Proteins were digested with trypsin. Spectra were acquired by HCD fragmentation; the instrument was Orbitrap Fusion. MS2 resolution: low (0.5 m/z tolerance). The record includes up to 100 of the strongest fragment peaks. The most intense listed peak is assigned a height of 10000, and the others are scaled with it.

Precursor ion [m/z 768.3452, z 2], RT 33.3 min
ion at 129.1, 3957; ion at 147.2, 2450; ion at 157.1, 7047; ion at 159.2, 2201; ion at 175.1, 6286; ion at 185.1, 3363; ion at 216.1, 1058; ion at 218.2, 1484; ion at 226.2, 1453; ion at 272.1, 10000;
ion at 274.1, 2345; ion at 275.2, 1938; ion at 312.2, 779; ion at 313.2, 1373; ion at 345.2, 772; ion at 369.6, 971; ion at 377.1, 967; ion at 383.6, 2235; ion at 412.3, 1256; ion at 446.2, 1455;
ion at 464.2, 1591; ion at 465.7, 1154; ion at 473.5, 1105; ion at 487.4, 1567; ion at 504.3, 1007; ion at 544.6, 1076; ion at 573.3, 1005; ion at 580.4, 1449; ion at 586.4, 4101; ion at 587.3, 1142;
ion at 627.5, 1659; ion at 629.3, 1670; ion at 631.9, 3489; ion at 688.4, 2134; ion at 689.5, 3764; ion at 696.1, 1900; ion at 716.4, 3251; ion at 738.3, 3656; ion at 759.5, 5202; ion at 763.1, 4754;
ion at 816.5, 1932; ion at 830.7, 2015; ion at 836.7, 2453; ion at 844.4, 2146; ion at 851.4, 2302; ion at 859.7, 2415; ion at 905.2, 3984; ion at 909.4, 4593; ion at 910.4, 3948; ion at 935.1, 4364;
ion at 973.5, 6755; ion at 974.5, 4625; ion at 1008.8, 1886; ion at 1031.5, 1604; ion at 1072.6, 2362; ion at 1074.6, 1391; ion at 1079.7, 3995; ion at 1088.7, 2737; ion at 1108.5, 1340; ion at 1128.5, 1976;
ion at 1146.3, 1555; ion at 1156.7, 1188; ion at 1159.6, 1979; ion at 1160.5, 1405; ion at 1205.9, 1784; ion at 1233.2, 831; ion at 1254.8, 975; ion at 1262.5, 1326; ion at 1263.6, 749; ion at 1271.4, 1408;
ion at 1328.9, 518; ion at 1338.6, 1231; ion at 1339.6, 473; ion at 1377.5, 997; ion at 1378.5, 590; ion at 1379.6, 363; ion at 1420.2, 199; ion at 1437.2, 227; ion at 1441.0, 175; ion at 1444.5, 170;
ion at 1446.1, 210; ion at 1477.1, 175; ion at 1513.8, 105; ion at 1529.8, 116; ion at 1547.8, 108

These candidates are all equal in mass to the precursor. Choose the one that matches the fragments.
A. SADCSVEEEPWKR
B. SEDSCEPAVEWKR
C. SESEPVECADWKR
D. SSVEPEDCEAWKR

SADCSVEEEPWKR, labeled A. Matched b and y ions by option: 17 for A, 2 for B, 3 for C and 7 for D.

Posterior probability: 99%
Assigned peaks: 157.1 (y1-H2O) | 973.5 (y7) | 175.1 (y1) | 759.5 (precursor-H2O++) | 974.5 (y7 M+1) | 586.4 (y4) | 689.5 (y11++) | 631.9 (y10++) | 1072.6 (y8) | 274.1 (b3) | 844.4 (y6) | 1159.6 (y9) | 464.2 (b5) | 487.4 (y7++) | 446.2 (b5-H2O) | 580.4 (y9++) | 1160.5 (y9 M+1) | 1262.5 (y10) | 587.3 (y4 M+1) | 1377.5 (y11) | 377.1 (b4) | 1263.6 (y10 M+1) | 1378.5 (y11 M+1)